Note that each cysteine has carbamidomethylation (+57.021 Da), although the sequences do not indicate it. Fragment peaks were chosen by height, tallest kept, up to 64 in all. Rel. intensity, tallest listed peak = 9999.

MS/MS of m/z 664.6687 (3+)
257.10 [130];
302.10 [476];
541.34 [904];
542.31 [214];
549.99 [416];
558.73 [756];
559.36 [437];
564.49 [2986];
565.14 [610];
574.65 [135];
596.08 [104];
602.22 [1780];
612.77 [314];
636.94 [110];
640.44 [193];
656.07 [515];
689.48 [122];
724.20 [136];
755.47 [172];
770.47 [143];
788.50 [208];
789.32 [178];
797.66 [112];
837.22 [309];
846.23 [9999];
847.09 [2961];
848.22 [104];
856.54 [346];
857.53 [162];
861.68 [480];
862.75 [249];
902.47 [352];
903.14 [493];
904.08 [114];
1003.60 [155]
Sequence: GMIPFGVQHGTFLTTEEK (90%)
Modifications: none
Formula: C90H138N22O27S
Precursor mass error: +1.0 ppm
Bond coverage: 2 of 17
Source protein: CoA carboxyltransferase N-terminal domain-containing protein (CHLRE_12g484000v5, A0A2K3D1L8)
Location: 332-349
Species: Chlamydomonas reinhardtii
Observed mass: 1990.984 Da
Order not fixed by the main ion series: G1-M2, P4-K18
Explained peaks: 302.10: b3, 564.49: y15^3+, 602.22: y16^3+, 788.50: y14-H2O^2+, 846.23: y15^2+, 902.47: y16^2+

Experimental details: Organism: Chlamydomonas reinhardtii. Conditions of this sample: run type: fraction series; strain: UTEX 2337 (cell wall-less); material: whole cells; extract: nuclear extract (CelLytic PN kit); method: size exclusion fractionation (BioSep-SEC-s4000), Orbitrap Fusion; fraction: 27. The proteins had been digested by trypsin. Fragment masses are of low resolution, good to about 0.5 m/z.